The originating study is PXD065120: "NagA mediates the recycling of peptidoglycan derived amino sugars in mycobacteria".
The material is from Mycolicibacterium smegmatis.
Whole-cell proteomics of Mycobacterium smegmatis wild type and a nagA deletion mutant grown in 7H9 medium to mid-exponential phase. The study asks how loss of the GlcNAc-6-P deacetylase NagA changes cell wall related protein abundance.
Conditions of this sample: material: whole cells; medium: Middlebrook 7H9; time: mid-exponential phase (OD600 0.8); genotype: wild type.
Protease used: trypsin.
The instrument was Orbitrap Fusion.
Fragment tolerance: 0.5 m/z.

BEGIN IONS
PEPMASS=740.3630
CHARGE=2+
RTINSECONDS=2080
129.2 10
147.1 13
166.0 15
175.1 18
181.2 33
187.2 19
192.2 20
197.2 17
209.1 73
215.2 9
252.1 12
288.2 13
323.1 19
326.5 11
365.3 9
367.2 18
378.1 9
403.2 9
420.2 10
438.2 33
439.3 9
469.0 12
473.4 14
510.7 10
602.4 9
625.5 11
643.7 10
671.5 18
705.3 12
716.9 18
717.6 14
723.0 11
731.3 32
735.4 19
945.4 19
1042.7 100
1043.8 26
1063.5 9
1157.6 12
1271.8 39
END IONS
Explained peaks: y1 (175.1), y6 (602.4), y9 (945.4), y9^2+ (473.4), y10 (1042.7), y11 (1157.6), y12 (1271.8), y13^2+ (705.3), b2 (209.1), b3 (323.1), b4 (438.2), b4-18 (420.2), a2 (181.2), b4 isotope (439.3), y10 isotope (1043.8)
Putative peptide: AHNDPTLEALGGER (confidence 99%)
Modifications: none | Chemical formula: C61H98N20O23 | Monoisotopic mass: 1478.7114 Da | Precursor error: +0.1 ppm | Share of listed intensity explained: 55% | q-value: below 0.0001 | Taxon: Mycolicibacterium smegmatis | Observed mass: 1478.711 Da